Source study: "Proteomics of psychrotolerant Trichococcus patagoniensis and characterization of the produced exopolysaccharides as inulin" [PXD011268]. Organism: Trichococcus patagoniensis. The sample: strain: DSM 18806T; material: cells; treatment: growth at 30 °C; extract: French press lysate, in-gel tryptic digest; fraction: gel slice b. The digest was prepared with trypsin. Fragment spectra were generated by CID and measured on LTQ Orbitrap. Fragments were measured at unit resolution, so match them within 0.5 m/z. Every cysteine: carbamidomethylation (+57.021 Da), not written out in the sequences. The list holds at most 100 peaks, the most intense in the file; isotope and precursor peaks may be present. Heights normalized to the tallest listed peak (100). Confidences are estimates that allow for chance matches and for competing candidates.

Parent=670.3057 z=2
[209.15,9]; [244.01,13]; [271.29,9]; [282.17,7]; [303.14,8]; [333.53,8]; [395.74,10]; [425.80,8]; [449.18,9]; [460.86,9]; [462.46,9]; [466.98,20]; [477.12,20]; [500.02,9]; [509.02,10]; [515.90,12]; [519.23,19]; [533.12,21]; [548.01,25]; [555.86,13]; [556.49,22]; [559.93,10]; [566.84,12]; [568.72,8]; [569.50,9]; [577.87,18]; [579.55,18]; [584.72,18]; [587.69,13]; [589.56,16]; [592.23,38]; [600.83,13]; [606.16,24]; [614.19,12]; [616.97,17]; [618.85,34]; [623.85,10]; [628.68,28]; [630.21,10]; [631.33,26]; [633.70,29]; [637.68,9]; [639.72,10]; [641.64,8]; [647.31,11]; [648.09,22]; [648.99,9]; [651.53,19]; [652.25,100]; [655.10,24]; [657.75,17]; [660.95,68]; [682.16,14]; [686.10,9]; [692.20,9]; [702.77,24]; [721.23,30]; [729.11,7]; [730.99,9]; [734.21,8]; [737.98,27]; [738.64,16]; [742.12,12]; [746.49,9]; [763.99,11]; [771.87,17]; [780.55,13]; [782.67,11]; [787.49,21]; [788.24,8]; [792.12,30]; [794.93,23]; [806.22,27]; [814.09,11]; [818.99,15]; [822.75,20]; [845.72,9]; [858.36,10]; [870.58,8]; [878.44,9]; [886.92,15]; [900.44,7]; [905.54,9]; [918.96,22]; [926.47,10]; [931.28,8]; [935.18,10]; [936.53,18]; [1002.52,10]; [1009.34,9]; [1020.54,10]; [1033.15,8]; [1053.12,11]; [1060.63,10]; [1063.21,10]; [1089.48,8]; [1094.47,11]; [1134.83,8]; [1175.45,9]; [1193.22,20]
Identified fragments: y5 = 519.23 | y6 +S = 606.16 | y7 +D = 721.23 | y8 +A = 792.12 | y11^2+ +YDL = 592.23 | y12^2+ +V = 641.64 | b5 = 548.01 | b6 +A = 618.85 | b7 +D = 734.21 | b12 = 1193.22 | parent-H2O^2+ = 660.95
Sequence: GVYDLADSGEGEK - very high, 99%
PTMs: none
Molecular formula: C56H86N14O24
Calculated mass: 1338.5939 Da
Error: +2.2 ppm
Matched intensity: 19%
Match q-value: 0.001
From protein: Enolase (eno, A0A2T5IN80)
Residues: 254-266
Organism: Trichococcus patagoniensis
Measured neutral mass: 1338.597 Da
Stretches of unproven order: Y3-L5, G9-E12